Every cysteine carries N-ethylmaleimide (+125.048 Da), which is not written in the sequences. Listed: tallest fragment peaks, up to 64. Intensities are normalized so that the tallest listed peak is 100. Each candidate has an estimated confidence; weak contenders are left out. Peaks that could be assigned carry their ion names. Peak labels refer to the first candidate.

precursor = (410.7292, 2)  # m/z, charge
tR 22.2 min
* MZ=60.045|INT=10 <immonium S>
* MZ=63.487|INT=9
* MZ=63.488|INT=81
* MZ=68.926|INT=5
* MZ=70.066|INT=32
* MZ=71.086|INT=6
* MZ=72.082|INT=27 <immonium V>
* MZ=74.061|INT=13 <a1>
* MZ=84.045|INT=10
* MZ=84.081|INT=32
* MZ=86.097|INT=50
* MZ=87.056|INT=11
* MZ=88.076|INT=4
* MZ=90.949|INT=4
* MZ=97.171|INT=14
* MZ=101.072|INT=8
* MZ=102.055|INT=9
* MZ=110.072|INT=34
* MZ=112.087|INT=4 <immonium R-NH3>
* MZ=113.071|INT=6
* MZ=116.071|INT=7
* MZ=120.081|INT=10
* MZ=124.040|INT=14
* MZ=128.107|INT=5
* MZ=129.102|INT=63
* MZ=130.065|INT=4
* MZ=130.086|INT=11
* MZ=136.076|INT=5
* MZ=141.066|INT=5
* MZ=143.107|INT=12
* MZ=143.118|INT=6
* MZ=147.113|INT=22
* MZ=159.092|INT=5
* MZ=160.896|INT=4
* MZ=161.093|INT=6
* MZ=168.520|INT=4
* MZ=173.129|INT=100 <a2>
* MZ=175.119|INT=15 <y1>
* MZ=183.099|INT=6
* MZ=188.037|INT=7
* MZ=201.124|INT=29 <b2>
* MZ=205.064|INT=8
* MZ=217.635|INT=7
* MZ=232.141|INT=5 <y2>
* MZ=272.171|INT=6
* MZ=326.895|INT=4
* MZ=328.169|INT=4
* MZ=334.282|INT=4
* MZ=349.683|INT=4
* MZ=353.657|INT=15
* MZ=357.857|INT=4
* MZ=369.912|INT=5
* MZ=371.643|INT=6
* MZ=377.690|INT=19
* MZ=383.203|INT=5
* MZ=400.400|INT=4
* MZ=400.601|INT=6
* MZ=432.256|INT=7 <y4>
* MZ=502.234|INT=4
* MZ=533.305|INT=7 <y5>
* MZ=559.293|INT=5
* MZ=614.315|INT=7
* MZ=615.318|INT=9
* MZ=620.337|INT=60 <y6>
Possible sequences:
- TVSTVTGR - confident, 98%
Chemical formula: C33H61N11O13 | Theoretical neutral mass: 819.4450 Da | Precursor mass error: -1.4 ppm | Matched intensity: 30% | Cleavages seen: 5 of 7 | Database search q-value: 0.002 | Protein: Su(Var)2-HP2, isoform A (Su(var)2-HP2, A1Z9S6) | Location: 2178-2185 | Species: Drosophila melanogaster | Measured neutral mass: 819.444 Da | Stretches of unproven order: T1-V2, V5-T6

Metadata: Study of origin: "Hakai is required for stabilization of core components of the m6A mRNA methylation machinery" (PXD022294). The sample was obtained from Drosophila melanogaster. Sample conditions: strain: S2R+; material: cells; genotype: control knockdown (lacZ dsRNA). Digested with trypsin. Fragmentation: HCD; instrument: Q Exactive Plus.